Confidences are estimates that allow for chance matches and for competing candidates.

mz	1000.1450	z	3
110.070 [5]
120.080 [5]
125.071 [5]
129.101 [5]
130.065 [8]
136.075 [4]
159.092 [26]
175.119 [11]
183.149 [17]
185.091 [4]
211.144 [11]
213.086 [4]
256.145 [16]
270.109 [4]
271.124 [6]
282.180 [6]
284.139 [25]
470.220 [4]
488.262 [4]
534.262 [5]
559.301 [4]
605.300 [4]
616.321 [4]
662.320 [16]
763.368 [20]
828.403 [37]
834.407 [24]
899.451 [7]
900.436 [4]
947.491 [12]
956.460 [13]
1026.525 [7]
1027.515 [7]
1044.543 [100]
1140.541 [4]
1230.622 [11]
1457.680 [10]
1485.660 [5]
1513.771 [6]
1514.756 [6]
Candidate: MRLSAGPDAGPSGNSSPWWPLATGAGNTSR (99%)
Modifications: none
Mass error: -0.7 ppm
Matched intensity: 85%
Bond coverage: 15 of 29
Observed mass: 2997.413 Da
Order taken from the database: M1-S4, P7-D8, A9-G10, P11-S12, G13-W18, G26-S29
Labelled peaks: 159.092: imm. W | 175.119: y1+ | 183.149: int. PL-CO | 185.091: int. PS | 211.144: int. PL | 213.086: int. PD | 256.145: int. PW-CO | 270.109: int. GPD | 271.124: b2-NH3+ | 282.180: int. PLA | 284.139: int. PW | 470.220: b10-NH3++ | 488.262: b4+ | 534.262: y5+ | 559.301: b5+ | 605.300: y6+ | 616.321: b6+ | 662.320: y7+ | 763.368: y8+ | 828.403: b8+ | 834.407: y9+ | 947.491: y10+ | 956.460: b10+ | 1026.525: y11-H2O+ | 1027.515: y11-NH3+ | 1044.543: y11+ | 1140.541: b12+ | 1230.622: y12+

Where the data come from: Sample details: run type: standard. The experiment used HCD for fragmentation. The sample consists of synthetic peptides.